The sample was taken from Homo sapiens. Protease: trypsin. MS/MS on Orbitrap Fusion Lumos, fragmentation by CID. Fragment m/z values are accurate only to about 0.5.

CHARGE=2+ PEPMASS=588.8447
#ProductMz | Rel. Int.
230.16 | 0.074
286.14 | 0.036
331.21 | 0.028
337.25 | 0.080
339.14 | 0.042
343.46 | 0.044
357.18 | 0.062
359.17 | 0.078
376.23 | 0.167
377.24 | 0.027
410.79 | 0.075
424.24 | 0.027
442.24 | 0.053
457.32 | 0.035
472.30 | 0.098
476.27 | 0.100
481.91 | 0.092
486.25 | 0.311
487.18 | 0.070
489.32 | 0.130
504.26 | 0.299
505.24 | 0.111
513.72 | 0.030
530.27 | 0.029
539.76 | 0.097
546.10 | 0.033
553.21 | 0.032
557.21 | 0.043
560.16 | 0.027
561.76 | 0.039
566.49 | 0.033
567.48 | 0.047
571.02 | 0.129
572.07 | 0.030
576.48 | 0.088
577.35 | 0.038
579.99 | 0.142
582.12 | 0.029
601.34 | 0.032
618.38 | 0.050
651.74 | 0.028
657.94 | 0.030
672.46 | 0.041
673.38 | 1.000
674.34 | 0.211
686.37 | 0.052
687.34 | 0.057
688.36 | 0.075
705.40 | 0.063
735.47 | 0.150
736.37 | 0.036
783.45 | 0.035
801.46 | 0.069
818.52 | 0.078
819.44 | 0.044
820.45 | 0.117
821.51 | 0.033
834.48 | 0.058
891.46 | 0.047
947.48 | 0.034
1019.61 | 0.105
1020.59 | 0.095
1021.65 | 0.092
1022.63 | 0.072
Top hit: TLAAFPAEK(tmt)
Probability correct: 0.99
PTMs: a TMT 6/10/11-plex tag on K9
Elemental formula: C52[13C]4H90N11[15N]O15
Monoisotopic mass: 1175.6753 Da
Share of listed intensity explained: 57%
Cleavages seen: 7 of 8
From protein: Serine/threonine-protein phosphatase CPPED1 (CPPED1, Q9BRF8)
Location: 17-25
Protein's organism: Homo sapiens
Observed mass: 1175.675 Da
Fragment assignments: 286.14 is b3, 339.14 is b4-H2O, 357.18 is b4, 376.23 is y1, 377.24 is y1 isotope, 476.27 is a5, 481.91 is y7 2+, 486.25 is b5-H2O, 487.18 is b5-H2O isotope, 504.26 is b5, 505.24 is y2, 576.48 is y3, 577.35 is y3 isotope, 579.99 is prec-H2O 2+, 601.34 is b6, 672.46 is b7, 673.38 is y4, 674.34 is y4 isotope, 783.45 is b8-H2O, 801.46 is b8, 820.45 is y5, 821.51 is y5 isotope, 891.46 is y6